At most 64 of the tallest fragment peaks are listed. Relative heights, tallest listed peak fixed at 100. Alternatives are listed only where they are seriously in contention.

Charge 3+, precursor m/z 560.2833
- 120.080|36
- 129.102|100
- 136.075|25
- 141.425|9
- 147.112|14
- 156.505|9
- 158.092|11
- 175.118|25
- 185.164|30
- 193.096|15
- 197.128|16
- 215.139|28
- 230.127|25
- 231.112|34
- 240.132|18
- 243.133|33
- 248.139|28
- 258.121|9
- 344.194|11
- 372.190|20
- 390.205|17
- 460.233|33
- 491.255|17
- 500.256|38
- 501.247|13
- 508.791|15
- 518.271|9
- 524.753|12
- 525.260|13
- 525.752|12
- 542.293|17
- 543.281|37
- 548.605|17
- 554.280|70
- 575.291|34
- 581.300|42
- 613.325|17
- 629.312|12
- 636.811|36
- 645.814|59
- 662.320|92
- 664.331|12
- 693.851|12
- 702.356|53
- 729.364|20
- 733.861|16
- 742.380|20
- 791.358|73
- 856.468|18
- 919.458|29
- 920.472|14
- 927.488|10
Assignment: QFLELEKESGQQSR, 99%
Modifications: none; Elemental formula: C71H115N21O26; Calculated mass: 1677.8322 Da; Mass error: -2.5 ppm; Share of listed intensity explained: 61%; Cleavages seen: 11 of 13; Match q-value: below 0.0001; Organism: Caenorhabditis elegans; Residues whose order the peaks leave open: Q1-F2, Q12-S13
Labelled peaks:
- 120.080|36 Imm-F
- 129.102|100 ?
- 136.075|25 ?
- 141.425|9 ?
- 147.112|14 ?
- 156.505|9 ?
- 158.092|11 y1-NH3+
- 175.118|25 y1+
- 185.164|30 ?
- 193.096|15 ?
- 197.128|16 ?
- 215.139|28 LE-CO internal
- 230.127|25 ?
- 231.112|34 ?
- 240.132|18 ?
- 243.133|33 LE internal
- 248.139|28 a2+
- 258.121|9 b2-H2O+
- 344.194|11 ?
- 372.190|20 b3-NH3+
- 390.205|17 y3+
- 460.233|33 y8++
- 491.255|17 ?
- 500.256|38 b4-H2O+
- 501.247|13 y4-NH3+
- 508.791|15 ?
- 518.271|9 b4+
- 524.753|12 y9++
- 525.260|13 ?
- 525.752|12 ?
- 542.293|17 ?
- 543.281|37 ?
- 548.605|17 ?
- 554.280|70 p-H2O+++
- 575.291|34 y5+
- 581.300|42 b10++
- 613.325|17 b5-H2O+
- 629.312|12 ?
- 636.811|36 b11-NH3++
- 645.814|59 y11++
- 662.320|92 y6+
- 664.331|12 ?
- 693.851|12 y12-NH3++
- 702.356|53 y12++
- 729.364|20 ?
- 733.861|16 ?
- 742.380|20 b6-H2O+
- 791.358|73 y7+
- 856.468|18 ?
- 919.458|29 y8+
- 920.472|14 ?
- 927.488|10 ?

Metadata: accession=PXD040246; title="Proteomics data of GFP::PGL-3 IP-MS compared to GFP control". Taxon: Caenorhabditis elegans. Sample details: material: embryos; treatment: heat stress (26 °C); extract: GFP-Trap immunoprecipitation. The protease here was trypsin. MS/MS on Orbitrap Exploris 480, fragmentation by HCD.